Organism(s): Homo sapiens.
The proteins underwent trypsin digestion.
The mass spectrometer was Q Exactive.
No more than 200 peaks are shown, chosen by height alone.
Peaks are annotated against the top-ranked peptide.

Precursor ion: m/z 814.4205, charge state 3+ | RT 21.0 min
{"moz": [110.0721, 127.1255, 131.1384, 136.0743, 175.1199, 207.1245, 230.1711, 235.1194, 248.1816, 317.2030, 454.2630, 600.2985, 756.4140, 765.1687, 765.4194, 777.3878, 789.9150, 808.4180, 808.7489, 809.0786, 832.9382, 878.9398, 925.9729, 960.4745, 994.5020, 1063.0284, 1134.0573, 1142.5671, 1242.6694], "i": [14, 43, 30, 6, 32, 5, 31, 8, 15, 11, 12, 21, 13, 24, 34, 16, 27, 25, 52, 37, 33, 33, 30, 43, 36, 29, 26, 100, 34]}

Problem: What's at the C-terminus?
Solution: Arginine, written R.

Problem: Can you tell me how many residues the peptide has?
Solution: 18 residues.

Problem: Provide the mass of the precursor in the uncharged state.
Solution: 2440.240 Da, from (m/z − 1.00728) × 3.

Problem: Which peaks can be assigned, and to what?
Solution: y1 at 175.12; y6 at 756.41; y10 at 1242.67; y13++ at 832.94; y15++ at 925.97; y16++ at 994.50; y17++ at 1063.03; b1 at 317.20; b2 at 454.26; b5 at 777.39; b8++ at 600.30; b13++ at 878.94; b14++ at 960.47; prec-H2O+++ at 808.42; prec-NH3+++ at 808.75; internal-PH-CO at 207.12; internal-PH at 235.12; immonium H at 110.07; immonium Y at 136.07; tag ion at 230.17; reporter ion at 127.13; reporter ion at 131.14; prec-NH3+++ isotope at 809.08

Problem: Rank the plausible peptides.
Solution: [TMT6plex]-SHHGEHERPEFIAYPHLR
Certainty: confident, 99%
Also possible: n/a

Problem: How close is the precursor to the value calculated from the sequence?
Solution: From the calculated m/z, 814.4190, an error of +1.9 ppm follows.

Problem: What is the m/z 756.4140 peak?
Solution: You are looking at y6 at m/z 756.4140, which corresponds to the last 6 residues (AYPHLR), charge 1+.